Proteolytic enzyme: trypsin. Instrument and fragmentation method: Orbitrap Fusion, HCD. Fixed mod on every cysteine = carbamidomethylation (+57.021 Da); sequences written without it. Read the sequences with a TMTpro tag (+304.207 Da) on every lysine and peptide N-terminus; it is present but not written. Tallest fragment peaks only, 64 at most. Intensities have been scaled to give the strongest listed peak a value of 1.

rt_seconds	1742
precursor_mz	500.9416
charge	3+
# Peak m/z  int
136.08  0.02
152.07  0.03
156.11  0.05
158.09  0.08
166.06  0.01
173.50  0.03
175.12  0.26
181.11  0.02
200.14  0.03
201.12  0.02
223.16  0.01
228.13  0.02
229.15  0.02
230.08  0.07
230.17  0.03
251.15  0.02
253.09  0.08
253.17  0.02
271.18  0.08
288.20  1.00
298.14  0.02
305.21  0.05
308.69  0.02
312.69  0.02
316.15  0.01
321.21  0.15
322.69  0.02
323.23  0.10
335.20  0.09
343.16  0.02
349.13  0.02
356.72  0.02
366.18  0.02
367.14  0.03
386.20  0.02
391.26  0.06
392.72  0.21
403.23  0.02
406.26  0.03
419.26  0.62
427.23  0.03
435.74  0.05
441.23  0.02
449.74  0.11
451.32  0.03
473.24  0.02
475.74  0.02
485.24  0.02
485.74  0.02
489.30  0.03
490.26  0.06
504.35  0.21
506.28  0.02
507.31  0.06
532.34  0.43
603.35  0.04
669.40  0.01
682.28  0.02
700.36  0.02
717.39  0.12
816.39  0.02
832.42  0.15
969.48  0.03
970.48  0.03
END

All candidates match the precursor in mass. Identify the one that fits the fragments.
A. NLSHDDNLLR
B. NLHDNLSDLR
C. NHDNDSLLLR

Option B.

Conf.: firm
Labelled peaks: [(175.12, "y1+"), (288.20, "y2+"), (403.23, "y3+"), (490.26, "y4+"), (603.35, "y5+"), (717.39, "y6+"), (832.42, "y7+"), (969.48, "y8+"), (485.24, "y8++"), (419.26, "b1+"), (532.34, "b2+"), (669.40, "b3+"), (335.20, "b3++"), (392.72, "b4++"), (449.74, "b5++"), (506.28, "b6++"), (158.09, "y1-NH3+"), (271.18, "y2-NH3+"), (386.20, "y3-NH3+"), (473.24, "y4-NH3+"), (700.36, "y6-NH3+"), (441.23, "b5-NH3++"), (391.26, "a1+"), (504.35, "a2+"), (200.14, "internal-NL-CO"), (201.12, "internal-LS"), (223.16, "internal-LH-CO"), (228.13, "internal-NL"), (230.08, "internal-DN"), (251.15, "internal-LH"), (253.09, "internal-HD"), (298.14, "internal-LSD-H2O"), (316.15, "internal-LSD"), (343.16, "internal-DNL"), (366.18, "internal-LHD"), (367.14, "internal-HDN"), (305.21, "whole tag"), (485.74, "y8++ isotope"), (970.48, "y8+ isotope")]